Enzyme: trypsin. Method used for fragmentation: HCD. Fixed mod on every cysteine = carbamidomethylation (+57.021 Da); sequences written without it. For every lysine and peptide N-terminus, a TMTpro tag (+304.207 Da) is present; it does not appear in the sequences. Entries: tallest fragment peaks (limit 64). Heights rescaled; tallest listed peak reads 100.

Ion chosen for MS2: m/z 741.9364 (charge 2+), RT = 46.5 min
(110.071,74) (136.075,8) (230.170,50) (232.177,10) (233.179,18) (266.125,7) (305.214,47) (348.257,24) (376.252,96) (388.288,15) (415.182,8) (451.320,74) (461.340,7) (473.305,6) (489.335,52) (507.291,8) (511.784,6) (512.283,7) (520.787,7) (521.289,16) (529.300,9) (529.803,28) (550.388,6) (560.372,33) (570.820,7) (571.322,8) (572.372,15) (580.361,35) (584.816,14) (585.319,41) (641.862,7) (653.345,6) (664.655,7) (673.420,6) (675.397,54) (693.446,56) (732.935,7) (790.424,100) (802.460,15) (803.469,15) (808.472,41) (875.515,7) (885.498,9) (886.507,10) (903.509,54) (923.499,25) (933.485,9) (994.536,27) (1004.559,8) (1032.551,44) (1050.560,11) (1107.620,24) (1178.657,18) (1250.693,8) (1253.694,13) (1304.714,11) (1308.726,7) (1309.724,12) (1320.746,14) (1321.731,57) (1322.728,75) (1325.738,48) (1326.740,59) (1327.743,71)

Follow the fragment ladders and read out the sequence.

Precursor (2+) at m/z 741.9364: neutral mass 1481.858 Da.

y ladder, read from the C-terminal end, beginning with water plus a proton (19.018):
y1 451.320: +432.302 = K(+304.21)
y2 580.361: +129.041 = E
y3 693.446: +113.085 = L/I
y4 808.472: +115.026 = D
y5 923.499: +115.027 = D
y6 994.536: +71.037 = A
y7 1107.620: +113.084 = L/I
Intact peptide (MH+) less the final y ion: 375.25 = A with the terminal +304.21

We read the b series from the N-terminus, starting from a proton (1.007):
b1 376.252: +375.245 = A with the terminal +304.21
b2 489.335: +113.083 = L/I
b3 560.372: +71.037 = A
b4 675.397: +115.025 = D
b5 790.424: +115.027 = D
b6 903.509: +113.085 = L/I
b7 1032.551: +129.042 = E
Last b ion to MH+ minus water: 432.30 = K(+304.21)

The peptide comes out as ALADDLEK, calculated mass 1481.859 Da. These steps cannot tell L from I.

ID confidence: 0.99
Peak assignments: {"305.214": "intact tag", "348.257": "a1", "376.252": "b1", "415.182": "int(LADD)", "451.320": "y1", "461.340": "a2", "489.335": "b2", "560.372": "b3", "580.361": "y2", "675.397": "b4", "693.446": "y3", "732.935": "p-18^2+", "790.424": "b5", "808.472": "y4", "875.515": "a6", "885.498": "b6-18", "886.507": "b6-18 iso1", "903.509": "b6", "923.499": "y5", "994.536": "y6", "1004.559": "a7", "1032.551": "b7", "1107.620": "y7"}